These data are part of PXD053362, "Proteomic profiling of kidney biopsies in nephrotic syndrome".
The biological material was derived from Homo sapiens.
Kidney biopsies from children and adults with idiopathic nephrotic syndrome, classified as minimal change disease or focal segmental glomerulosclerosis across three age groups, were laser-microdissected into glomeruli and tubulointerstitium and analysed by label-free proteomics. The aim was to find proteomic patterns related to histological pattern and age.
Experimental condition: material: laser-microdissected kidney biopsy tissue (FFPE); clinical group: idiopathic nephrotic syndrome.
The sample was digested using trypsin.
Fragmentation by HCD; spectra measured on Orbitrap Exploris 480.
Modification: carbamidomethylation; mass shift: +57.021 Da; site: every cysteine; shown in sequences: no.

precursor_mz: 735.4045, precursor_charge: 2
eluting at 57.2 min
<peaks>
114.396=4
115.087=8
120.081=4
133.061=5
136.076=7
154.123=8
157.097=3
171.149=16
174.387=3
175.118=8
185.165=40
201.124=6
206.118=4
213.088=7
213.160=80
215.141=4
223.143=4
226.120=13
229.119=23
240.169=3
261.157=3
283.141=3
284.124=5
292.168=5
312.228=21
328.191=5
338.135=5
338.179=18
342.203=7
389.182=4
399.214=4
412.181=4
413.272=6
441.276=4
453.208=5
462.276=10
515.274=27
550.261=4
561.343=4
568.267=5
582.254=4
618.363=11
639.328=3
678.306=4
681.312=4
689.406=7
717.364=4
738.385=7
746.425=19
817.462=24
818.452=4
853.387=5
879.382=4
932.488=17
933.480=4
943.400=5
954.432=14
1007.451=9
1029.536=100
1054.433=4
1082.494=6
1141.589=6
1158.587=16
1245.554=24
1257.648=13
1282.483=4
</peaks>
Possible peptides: not identified
Precursor neutral mass: 1468.794 Da